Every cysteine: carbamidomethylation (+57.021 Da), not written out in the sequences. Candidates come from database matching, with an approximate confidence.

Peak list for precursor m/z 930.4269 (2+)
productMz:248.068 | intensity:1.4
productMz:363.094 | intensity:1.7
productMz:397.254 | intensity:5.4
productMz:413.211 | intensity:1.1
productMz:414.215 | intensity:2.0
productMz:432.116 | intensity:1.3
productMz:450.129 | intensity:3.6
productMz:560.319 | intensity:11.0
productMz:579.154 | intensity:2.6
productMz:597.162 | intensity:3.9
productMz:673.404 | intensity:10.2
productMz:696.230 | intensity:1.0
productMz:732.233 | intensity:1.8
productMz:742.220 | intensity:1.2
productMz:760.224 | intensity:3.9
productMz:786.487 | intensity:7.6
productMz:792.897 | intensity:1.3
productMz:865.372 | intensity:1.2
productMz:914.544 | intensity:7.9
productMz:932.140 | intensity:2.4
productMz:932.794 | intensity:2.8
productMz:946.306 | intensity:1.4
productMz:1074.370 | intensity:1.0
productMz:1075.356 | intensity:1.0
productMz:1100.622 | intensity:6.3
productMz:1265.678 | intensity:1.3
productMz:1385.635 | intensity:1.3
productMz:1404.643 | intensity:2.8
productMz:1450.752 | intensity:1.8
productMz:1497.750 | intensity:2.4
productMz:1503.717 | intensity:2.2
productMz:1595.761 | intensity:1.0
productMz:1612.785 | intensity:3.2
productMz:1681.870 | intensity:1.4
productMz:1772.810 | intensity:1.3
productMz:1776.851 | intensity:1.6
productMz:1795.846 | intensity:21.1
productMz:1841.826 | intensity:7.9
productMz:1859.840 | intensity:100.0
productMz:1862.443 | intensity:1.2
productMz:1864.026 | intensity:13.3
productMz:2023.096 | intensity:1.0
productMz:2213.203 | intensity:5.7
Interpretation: SCDSM(ox)YWQILYHIK
Conf.: 0.99
Modified residues: oxidation on M5
Molecular formula: C84H122N20O24S2
Error: +0.5 ppm
Intensity explained: 72%
Bonds covered: 11 of 13
Stretches of unproven order: H12-K14
Identified fragments: 397.25 (y3 +HIK), 560.32 (y4 +Y), 673.40 (y5 +L), 786.49 (y6 +I), 914.54 (y7 +Q), 1100.62 (y8 +W), 1497.75 (y11 +SM(ox)Y), 1612.79 (y12 +D), 1772.81 (y13 +C), 248.07 (b2 +SC), 363.09 (b3 +D), 450.13 (b4 +S), 597.16 (b5 +M(ox)), 760.22 (b6 +Y), 946.31 (b7 +W), 1074.37 (b8 +Q), 1595.76 (y12-17), 432.12 (b4-18), 579.15 (b5-18), 696.23 (b6-64), 742.22 (b6-18), 732.23 (a6), 1859.84 (precursor), 414.22 (LYH internal)

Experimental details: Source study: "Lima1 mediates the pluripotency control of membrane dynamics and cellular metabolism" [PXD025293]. Taxonomy: Mus musculus. Recorded for this sample: treatment: proximity-dependent biotinylation of Lima1 interactors; extract: anti-biotin antibody enrichment of biotinylated peptides. The proteins underwent trypsin digestion. Analysis was carried out on timsTOF Pro. Peaks come from MaxQuant's processed lists, in which most multiply charged fragments are given as 1+.